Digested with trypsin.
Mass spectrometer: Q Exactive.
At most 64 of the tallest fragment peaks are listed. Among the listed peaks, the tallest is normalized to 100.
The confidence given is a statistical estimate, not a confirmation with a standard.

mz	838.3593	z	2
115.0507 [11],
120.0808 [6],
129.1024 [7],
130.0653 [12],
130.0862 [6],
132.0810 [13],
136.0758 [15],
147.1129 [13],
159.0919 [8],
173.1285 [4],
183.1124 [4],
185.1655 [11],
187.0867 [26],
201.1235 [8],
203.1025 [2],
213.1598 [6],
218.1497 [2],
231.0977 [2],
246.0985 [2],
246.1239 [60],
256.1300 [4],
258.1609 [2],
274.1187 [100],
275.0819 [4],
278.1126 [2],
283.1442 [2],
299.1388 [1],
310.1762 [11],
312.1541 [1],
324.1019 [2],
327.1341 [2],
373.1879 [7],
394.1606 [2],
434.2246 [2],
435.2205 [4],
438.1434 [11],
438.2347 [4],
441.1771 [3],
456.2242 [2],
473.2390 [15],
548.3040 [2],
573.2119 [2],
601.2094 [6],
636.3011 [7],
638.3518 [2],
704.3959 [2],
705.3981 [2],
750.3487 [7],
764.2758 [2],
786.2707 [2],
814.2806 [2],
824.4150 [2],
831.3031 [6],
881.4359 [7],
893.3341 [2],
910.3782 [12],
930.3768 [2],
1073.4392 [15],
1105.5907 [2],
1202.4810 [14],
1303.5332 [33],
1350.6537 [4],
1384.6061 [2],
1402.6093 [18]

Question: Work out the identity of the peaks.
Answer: y1 +K (147.1129), y2 +Y (310.1762), y3 +Y (473.2390), y4 +Y (636.3011), y5 +N (750.3487), y6 +C(+57.02) (910.3782), y7 +Y (1073.4392), y8 +E (1202.4810), y9 +T (1303.5332), y10 +V (1402.6093), b2 +SW (274.1187), b3 +V (373.1879), y1-H2O (129.1024), y1-NH3 (130.0862), b4-H2O (456.2242), a2 (246.1239), int VT-CO (173.1285), int VT-H2O (183.1124), int VT (201.1235), int TE-CO (203.1025), int TE (231.0977), int C(+57.02)N (275.0819), int NY (278.1126), int YY-CO (299.1388), int YC(+57.02) (324.1019), int YY (327.1341), int TEY (394.1606), int YC(+57.02)N (438.1434), int NYY (441.1771), int YC(+57.02)NY (601.2094), Imm-Y (136.0758), Imm-W (159.0919)

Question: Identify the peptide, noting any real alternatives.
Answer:
* SWVTEYC(+57.02)NYYYK: 99%

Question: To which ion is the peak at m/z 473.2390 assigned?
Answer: m/z 473.2390, ion y3, the last 3 residues (YYK), charge 1+.

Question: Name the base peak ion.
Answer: m/z 274.1187 = b2; the first 2 residues (SW), charge 1+.

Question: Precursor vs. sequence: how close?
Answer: We calculate m/z 838.3585, so the error is +1.0 ppm.